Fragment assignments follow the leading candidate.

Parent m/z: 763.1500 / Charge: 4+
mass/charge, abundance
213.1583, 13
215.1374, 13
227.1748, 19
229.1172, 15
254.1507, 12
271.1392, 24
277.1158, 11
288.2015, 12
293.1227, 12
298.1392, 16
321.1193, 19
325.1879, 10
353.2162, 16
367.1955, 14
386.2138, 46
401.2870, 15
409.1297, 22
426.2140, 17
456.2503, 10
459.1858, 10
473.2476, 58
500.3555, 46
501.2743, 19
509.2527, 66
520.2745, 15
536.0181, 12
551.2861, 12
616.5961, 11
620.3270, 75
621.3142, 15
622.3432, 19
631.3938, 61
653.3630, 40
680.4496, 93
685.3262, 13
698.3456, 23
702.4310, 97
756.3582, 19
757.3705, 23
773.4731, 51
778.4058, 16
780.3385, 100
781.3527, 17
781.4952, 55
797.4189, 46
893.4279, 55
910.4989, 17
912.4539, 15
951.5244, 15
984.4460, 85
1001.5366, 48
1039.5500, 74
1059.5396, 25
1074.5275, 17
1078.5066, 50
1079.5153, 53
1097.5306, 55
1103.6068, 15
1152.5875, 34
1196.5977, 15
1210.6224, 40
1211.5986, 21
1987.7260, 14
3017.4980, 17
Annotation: 288.2015 = y2, 401.2870 = y3, 500.3555 = y4, 631.3938 = y5, 702.4310 = y6, 773.4731 = y7, 797.4189 = b7, 910.4989 = b8, 1039.5500 = b9, 520.2745 = b9²⁺, 1074.5275 = b20²⁺, 653.3630 = b12-NH3²⁺, 271.1392 = int(QAA)
Sequence: ATRPEELLELLGGSHDLDSNQAAMVLIR as its M+1 isotope [good, 90%]
PTMs: none
Bonds covered: 10 of 27
From protein: FAST kinase domain-containing protein 4 (TBRG4, Q969Z0)
Protein positions: 79-106
Protein's organism: Homo sapiens
Observed mass: 3048.571 Da (M+1 peak)
Residues the ladder does not order: A1-L7, L10-N20, I27-R28

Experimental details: Species: Homo sapiens. Digested with trypsin. Which fragmentation method? HCD.